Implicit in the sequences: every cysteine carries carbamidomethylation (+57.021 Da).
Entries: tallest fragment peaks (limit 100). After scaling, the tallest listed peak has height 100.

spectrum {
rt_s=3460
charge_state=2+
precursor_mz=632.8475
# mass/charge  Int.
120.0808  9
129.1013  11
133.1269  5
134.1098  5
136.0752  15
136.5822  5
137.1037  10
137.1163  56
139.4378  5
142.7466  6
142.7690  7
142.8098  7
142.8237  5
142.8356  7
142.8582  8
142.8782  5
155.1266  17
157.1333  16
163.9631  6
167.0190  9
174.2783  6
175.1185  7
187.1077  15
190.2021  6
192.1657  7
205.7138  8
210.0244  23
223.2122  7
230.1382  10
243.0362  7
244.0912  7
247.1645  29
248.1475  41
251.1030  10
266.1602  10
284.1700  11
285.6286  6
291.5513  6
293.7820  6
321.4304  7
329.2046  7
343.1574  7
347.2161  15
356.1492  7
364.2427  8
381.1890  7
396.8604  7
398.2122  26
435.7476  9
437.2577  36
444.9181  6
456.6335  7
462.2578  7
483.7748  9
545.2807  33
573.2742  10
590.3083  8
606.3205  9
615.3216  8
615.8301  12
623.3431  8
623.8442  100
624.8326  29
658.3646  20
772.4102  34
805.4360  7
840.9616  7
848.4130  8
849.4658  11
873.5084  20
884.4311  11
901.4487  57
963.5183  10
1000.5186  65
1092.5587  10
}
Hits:
* QK[+8.0142]VENLFNEK[+8.0142], 99%
Modifications: a heavy SILAC label on K2 and a heavy SILAC label on K10
Theoretical neutral mass: 1263.6794 Da
Precursor error: +0.8 ppm
Cleavages seen: 8 of 9
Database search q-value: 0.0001
Protein match: General transcription factor II-I (GTF2I, P78347)
Residues: 735-744
Taxon: Homo sapiens
Precursor neutral mass: 1263.680 Da
Fragment ions:
120.08: Imm-F
137.12: y1-18
155.13: y1
244.09: internal EN
247.16: b2-18
248.15: b2-17
266.16: y2-18
284.17: y2
347.22: b3-17
364.24: b3
381.19: y3-17
398.21: y3
545.28: y4
623.84: p-18(2+)
658.36: y5
772.41: y6
849.47: b7-18
884.43: y7-17
901.45: y7
963.52: b8-18
1000.52: y8
1092.56: b9-18

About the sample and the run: Sample: Homo sapiens. Recorded for this sample: strain: HEK293T; material: cells; extract: FLAG pull-down of PP7-tagged RNA. Protease for the digest: trypsin. Recorded with HCD fragmentation (instrument: Orbitrap Fusion).